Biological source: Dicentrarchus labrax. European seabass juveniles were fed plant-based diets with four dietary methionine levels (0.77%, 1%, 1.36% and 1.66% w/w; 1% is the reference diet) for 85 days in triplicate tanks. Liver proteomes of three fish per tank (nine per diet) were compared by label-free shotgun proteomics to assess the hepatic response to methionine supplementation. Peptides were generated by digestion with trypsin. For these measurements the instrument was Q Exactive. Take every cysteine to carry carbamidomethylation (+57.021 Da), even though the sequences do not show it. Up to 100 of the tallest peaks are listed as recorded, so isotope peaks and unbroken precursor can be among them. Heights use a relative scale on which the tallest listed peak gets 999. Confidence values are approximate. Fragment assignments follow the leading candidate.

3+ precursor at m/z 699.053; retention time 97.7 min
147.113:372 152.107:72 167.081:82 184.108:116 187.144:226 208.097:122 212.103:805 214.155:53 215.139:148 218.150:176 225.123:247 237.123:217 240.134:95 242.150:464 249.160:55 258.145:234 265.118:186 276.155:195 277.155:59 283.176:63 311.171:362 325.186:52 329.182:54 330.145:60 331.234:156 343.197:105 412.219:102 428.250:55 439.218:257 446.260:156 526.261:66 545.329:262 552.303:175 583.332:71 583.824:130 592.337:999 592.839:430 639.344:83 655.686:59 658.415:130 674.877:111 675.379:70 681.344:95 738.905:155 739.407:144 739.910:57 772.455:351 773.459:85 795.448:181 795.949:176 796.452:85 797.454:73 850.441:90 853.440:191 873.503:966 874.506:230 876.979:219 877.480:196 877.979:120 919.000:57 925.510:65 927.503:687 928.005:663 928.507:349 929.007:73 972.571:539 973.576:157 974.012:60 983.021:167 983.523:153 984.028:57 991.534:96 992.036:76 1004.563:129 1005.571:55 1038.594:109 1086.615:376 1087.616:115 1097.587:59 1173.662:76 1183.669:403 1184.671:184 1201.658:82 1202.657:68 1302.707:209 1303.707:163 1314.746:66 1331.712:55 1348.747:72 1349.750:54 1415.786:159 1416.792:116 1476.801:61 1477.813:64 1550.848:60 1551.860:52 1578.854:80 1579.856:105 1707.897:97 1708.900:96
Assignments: 927.50 = y15++, 928.01 = y15++ isotope, 242.15 = b2+, 147.11 = y1+, 311.17 = int(LQS-H2O), 928.51 = y15++ 2nd isotope, 439.22 = y3+, 225.12 = b2-NH3+, 258.15 = y2-H2O+, 876.98 = y14++, 877.48 = y14++ isotope, 276.16 = y2+, 795.45 = y13++, 795.95 = y13++ isotope, 552.30 = y4+, 983.02 = y16-NH3++, 738.91 = y12++, 983.52 = y16-NH3++ isotope, 739.41 = y12++ isotope, 1004.56 = y8+, 877.98 = y14++ 2nd isotope, 674.88 = y11++, 343.20 = b3+, 991.53 = y16++, 681.34 = y5+, 796.45 = y13++ 2nd isotope, 992.04 = y16++ isotope, 929.01 = y15++ 3rd isotope, 1348.75 = y11+, 675.38 = y11++ isotope, 1477.81 = y12+ isotope, 1476.80 = y12+, 984.03 = y16-NH3++ 2nd isotope, 739.91 = y12++ 2nd isotope, 1331.71 = y11-NH3+, 1005.57 = y8+ isotope, 329.18 = int(LQS), 1349.75 = y11+ isotope, 214.16 = a2+, 325.19 = b3-H2O+
Putative peptide: IQTYLQSTRPIIELYEK
Probability: 99%
Alternatives: none in contention
Chemical formula: C96H155N23O29; Calculated monoisotopic mass: 2094.1361 Da; Explained intensity: 39%; Observed mass: 2094.137 Da